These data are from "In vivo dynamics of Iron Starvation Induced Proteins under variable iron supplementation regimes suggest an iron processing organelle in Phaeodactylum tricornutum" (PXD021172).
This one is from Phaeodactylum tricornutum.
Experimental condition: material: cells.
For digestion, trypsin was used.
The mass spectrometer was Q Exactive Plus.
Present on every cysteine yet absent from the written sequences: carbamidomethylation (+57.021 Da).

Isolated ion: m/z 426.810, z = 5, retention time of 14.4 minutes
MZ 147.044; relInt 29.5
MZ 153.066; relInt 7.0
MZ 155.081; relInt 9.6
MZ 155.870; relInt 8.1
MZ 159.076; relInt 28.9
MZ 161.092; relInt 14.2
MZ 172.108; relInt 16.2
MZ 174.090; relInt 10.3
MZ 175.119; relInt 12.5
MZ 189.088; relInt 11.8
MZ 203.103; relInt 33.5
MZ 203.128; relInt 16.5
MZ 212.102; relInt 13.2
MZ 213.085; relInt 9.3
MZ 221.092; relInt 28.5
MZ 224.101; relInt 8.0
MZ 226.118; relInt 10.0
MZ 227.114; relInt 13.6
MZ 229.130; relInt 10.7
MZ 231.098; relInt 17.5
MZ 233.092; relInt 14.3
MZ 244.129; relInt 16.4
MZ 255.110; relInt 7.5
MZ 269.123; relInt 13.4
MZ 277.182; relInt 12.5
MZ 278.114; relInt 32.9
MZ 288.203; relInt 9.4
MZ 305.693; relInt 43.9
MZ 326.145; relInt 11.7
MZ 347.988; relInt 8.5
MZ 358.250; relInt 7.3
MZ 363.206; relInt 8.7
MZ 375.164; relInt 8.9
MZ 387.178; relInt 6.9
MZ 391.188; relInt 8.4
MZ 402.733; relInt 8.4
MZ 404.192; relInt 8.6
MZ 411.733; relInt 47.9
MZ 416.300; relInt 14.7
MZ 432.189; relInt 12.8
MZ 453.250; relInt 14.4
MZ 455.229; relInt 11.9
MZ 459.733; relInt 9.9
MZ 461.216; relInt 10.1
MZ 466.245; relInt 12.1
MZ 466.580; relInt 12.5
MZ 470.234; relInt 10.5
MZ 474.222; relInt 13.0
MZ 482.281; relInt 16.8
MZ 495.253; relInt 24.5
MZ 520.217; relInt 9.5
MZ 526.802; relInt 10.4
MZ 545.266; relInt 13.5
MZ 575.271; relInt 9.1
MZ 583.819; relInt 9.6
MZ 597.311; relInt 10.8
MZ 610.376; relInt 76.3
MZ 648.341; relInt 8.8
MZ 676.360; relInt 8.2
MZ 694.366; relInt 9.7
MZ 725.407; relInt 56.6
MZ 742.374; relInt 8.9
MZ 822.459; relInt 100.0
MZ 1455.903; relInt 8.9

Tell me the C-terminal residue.
Lysine (K).

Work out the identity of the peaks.
155.08 internal-GP, 159.08 internal-SA, 161.09 internal-ST-CO, 189.09 internal-ST, 203.10 internal-TE-CO, 212.10 internal-GGP, 213.09 internal-PN[Deamidated], 221.09 b2, 231.10 internal-TE, 244.13 internal-DK, 269.12 internal-GGPG, 277.18 y4(2+), 278.11 b3, 305.69 y5(2+), 363.21 y6(2+), 375.16 b4, 404.19 a5, 411.73 y7(2+), 416.30 y3, 432.19 b5, 453.25 y8-H2O(2+), 466.25 y12(3+), 466.58 y12(3+)+i, 474.22 internal-TEDK, 495.25 y13(3+), 583.82 y10(2+), 610.38 y5, 648.34 y11(2+), 725.41 y6, 742.37 y13(2+), 822.46 y7

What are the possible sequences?
YGGPGGSASTEDKTPN[Deamidated]GHLRK
Posterior probability: 99%

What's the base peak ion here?
At m/z 822.459 the ion is y7, which denotes the last 7 residues (PNGHLRK), charge 1+.